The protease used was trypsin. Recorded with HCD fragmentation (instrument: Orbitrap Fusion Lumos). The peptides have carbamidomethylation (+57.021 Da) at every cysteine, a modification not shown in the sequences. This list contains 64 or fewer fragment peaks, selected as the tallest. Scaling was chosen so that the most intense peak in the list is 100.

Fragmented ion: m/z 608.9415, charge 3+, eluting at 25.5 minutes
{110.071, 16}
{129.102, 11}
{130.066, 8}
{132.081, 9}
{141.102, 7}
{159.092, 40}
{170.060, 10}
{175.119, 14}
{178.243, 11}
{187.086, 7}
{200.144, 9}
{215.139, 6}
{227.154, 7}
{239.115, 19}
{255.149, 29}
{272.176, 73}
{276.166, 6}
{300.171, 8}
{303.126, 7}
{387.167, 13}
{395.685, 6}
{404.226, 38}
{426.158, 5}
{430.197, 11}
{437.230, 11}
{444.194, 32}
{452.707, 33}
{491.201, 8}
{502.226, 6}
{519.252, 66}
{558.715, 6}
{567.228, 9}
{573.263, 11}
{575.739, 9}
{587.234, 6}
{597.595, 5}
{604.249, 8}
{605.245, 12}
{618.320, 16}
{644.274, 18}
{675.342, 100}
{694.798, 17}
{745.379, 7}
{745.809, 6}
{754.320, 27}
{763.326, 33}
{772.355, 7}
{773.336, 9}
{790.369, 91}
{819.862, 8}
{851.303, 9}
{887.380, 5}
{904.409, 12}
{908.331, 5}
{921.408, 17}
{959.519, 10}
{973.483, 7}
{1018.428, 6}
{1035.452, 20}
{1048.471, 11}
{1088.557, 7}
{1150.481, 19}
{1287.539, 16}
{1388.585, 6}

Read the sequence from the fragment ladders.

Precursor record: m/z 608.9415 | charge 3+ | neutral mass 1823.803 Da.

In the y series, reading runs from the C-terminus and begins at water plus a proton (19.018):
y1 175.119: +156.101 = R
y2 276.166: +101.047 = T
y3 404.226: +128.060 = Q
y4 519.252: +115.026 = D
y5 618.320: +99.068 = V
y(n) 921.408: +303.088 = a gap, left open
y(n) 1287.539: +366.131 = a gap, left open
y(n) 1388.585: +101.046 = T
From: last y ion; to: whole peptide (MH+); difference: 436.22 = a gap, left open

b ions: N-terminus first, starting mass one proton (1.007):
b2 300.171: +299.164 = a gap, perhaps L/I + W
b3 437.230: +137.059 = H
b5 675.342: +238.112 = a gap, perhaps H + T
b6 790.369: +115.027 = D
b7 904.409: +114.040 = N
b8 1035.452: +131.043 = M
b9 1150.481: +115.029 = D

The complement of y 1287.539 lies 137.06 from b 675.342: H
The complement of y 618.320 lies 57.02 from b 1150.481: G

Reading, N- to C-terminus: <299.164>HTHDNMDGVDQTR (unresolved stretches are given as masses).

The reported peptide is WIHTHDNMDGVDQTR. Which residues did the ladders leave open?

299.164: WI, 299.163 by calculation
The whole peptide comes to 1823.801 Da, against 1823.803 measured.

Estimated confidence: 0.99
Annotation: b5 = 675.342, b6 = 790.369, a2 = 272.176, y4 = 519.252, imm(W) = 159.092, y3 = 404.226, y13++ = 763.326, b7++ = 452.707, b7-NH3++ = 444.194, y13-H2O++ = 754.320, b8 = 1035.452, int. HT = 239.115, b9 = 1150.481, y11++ = 644.274, y8 = 921.408, y12++ = 694.798, y11 = 1287.539, y5 = 618.320, imm(H) = 110.071, y1 = 175.119, b7 = 904.409, b3 = 437.230, b9-NH3++ = 567.228, b9++ = 575.739, y7-NH3 = 773.336, b10++ = 604.249, int. HTHD = 491.201, b2 = 300.171, y14++ = 819.862, b6-H2O = 772.355, y2 = 276.166, b6++ = 395.685, y12 = 1388.585, b8-NH3 = 1018.428, y4-NH3 = 502.226, b7-NH3 = 887.380